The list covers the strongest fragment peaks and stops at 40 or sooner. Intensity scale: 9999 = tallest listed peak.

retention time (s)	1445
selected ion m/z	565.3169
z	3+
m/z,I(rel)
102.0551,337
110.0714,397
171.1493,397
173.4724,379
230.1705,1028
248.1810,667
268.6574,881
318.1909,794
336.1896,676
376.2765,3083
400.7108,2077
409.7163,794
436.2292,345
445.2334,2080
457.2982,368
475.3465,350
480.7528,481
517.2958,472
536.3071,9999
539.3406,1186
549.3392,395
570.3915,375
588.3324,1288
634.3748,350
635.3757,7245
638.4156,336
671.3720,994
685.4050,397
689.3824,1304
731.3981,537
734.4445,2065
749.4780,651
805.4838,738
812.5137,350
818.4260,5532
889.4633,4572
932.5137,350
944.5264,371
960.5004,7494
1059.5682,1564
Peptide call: [TMT6plex]-WTATEAAVVC[Carbamidomethyl]K[TMT6plex] [0.99]
PTMs: a TMT 6/10/11-plex tag on the N-terminus, carbamidomethylation on C10 and a TMT 6/10/11-plex tag on K11 | Molecular formula: C70[13C]8H126N16[15N]2O21S | Precursor error: +0.8 ppm | Matched intensity: 78% | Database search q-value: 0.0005 | Protein: SRCR domain-containing protein (CHLRE_02g099350v5, A0A2K3E279) | Protein positions: 109-119 | Precursor neutral mass: 1692.929 Da
Interpreted peaks:
  376.2765 y1
  536.3071 y2
  268.6574 y2^2
  635.3757 y3
  318.1909 y3^2
  734.4445 y4
  805.4838 y5
  517.2958 b2
  588.3324 b3
  689.3824 b4
  818.4260 b5
  889.4633 b6
  960.5004 b7
  1059.5682 b8
  671.3720 b4-H2O
  102.0551 immonium E
  230.1705 cleaved tag

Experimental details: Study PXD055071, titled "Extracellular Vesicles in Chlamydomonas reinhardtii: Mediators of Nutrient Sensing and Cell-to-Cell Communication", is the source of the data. Sample: Chlamydomonas reinhardtii. The sample: material: extracellular vesicles from culture medium. Protein digestion was performed with trypsin. Instrument: Orbitrap Fusion; fragmentation: HCD.